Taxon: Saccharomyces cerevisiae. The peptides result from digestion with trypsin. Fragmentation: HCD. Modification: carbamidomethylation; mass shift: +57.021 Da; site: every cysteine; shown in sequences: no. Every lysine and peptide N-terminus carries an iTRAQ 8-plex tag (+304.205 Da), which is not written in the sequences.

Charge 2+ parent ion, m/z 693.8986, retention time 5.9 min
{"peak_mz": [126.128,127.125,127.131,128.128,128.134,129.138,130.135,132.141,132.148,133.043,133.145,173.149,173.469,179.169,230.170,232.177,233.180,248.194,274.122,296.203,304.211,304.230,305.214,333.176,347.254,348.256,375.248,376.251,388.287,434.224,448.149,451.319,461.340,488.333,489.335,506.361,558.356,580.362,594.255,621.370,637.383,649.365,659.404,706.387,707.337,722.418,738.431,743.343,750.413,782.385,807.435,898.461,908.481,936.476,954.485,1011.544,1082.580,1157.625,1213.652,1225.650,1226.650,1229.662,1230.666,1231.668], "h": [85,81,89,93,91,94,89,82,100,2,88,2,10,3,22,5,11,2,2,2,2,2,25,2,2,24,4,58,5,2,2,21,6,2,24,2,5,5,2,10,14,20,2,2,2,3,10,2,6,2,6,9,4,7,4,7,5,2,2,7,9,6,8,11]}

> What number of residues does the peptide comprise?
Residues: 7.

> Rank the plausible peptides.
ALCTGEK [0.99]

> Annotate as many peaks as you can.
451.319 → y1 +K
580.362 → y2 +E
637.383 → y3 +G
738.431 → y4 +T
898.461 → y5 +C
1011.544 → y6 +L
376.251 → b1 +A
489.335 → b2 +L
649.365 → b3 +C
750.413 → b4 +T
807.435 → b5 +G
936.476 → b6 +E
348.256 → a1
461.340 → a2
621.370 → a3
722.418 → a4
908.481 → a6
133.043 → Imm-C(cam)
305.214 → whole tag

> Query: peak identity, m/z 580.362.
It is y2 at m/z 580.362: the last 2 residues (EK), charge 1+.

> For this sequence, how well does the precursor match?
m/z (calc) = 693.8972; error = +2.0 ppm.

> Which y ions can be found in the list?
y1, y2, y3, y4, y5 and y6.